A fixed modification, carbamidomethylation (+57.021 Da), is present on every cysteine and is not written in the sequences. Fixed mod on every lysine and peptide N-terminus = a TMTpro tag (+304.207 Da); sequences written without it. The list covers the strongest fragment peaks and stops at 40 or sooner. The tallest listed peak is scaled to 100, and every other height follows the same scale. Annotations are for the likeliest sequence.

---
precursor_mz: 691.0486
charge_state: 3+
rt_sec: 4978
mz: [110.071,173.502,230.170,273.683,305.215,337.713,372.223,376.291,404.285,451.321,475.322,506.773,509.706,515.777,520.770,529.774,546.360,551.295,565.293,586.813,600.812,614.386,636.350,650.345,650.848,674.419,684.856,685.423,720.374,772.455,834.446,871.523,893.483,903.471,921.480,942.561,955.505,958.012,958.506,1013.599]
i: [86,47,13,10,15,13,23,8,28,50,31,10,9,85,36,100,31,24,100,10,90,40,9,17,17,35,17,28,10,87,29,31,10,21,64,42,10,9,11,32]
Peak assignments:
529.77 b7++
565.29 b8++
600.81 b9++
772.46 y4
110.07 imm H
921.48 b6
451.32 y1
942.56 y6
614.39 y2
520.77 b7-H2O++
674.42 b4
1013.60 y7
546.36 b3
475.32 b2
871.52 y5
834.45 b5
685.42 y3
404.29 b1
903.47 b6-H2O
650.85 b10++ isotope
684.86 b11-H2O++
650.35 b10++
305.22 whole tag
893.48 a6
720.37 b12-H2O++
376.29 a1
Peptide candidates: {"VAAQCSHAAVSAYK": "99%"}
Formula: C78[13C]14H149N21[15N]4O26S | Mass error: +3.0 ppm | Intensity explained: 79% | Bond coverage: 13 of 13 | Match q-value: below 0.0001 | From protein: Peptidyl-tRNA hydrolase 2, mitochondrial (Ptrh2, Q8R2Y8) | Residues: 84-97

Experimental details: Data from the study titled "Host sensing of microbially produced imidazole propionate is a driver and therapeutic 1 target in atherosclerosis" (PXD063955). The sample was prepared from Mus musculus. Proteins were subjected to digestion with trypsin. The mass spectrometer used was Orbitrap Fusion, with HCD as the fragmentation method.